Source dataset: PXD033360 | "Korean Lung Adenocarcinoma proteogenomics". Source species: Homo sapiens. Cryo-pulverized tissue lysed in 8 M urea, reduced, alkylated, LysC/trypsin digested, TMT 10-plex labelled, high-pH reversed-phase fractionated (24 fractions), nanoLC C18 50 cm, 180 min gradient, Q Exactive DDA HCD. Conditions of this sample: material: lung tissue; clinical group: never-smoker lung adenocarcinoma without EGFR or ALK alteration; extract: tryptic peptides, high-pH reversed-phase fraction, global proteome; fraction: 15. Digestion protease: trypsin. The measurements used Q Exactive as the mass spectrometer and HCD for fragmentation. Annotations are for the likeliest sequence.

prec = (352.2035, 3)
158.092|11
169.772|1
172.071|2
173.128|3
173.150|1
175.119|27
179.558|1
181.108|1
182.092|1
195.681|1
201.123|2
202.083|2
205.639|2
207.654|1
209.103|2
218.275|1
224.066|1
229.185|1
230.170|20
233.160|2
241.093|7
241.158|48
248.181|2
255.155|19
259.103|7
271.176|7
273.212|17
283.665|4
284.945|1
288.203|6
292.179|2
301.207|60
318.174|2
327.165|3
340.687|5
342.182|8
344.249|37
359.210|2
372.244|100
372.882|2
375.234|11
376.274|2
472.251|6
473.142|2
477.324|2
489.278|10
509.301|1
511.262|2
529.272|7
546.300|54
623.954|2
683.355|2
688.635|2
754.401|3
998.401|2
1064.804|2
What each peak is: 158.092 [y1-NH3] | 172.071 [int. GN] | 173.128 [int. SL-CO] | 175.119 [y1] | 181.108 [int. AH-CO] | 201.123 [int. SL] | 202.083 [int. NS] | 209.103 [int. AH] | 230.170 [tag ion] | 241.093 [int. GNS-H2O] | 255.155 [b3++] | 259.103 [int. GNS] | 271.176 [y2-NH3] | 273.212 [a1] | 283.665 [b4++] | 288.203 [y2] | 301.207 [b1] | 340.687 [b5++] | 342.182 [y6++] | 344.249 [a2] | 372.244 [b2] | 375.234 [y3] | 472.251 [y4-NH3] | 489.278 [y4] | 509.301 [b3] | 529.272 [y5-NH3] | 546.300 [y5] | 683.355 [y6] | 754.401 [y7]
Rank 1: [TMT6plex]-AAHGNSLR [0.99]
Modified residues: a TMT 6/10/11-plex tag on the N-terminus | Monoisotopic mass: 1053.5882 Da | Precursor mass error: +0.4 ppm | Bond coverage: 7 of 7 | Observed mass: 1053.589 Da | Residues the ladder does not order: none